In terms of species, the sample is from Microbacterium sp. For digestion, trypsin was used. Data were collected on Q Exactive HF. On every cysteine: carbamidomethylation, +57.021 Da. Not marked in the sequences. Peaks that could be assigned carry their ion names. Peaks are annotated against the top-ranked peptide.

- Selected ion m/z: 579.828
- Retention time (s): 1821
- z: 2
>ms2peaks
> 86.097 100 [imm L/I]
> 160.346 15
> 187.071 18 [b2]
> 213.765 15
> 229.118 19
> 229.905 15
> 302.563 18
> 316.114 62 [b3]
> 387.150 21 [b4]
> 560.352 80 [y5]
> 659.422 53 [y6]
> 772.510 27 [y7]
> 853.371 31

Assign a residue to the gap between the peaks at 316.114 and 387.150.
Observed 71.036, residue mass 71.037, matched to alanine (A).

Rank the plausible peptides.
  ADEALVISGRK (99%)

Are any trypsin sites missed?
After R10; 1 in total.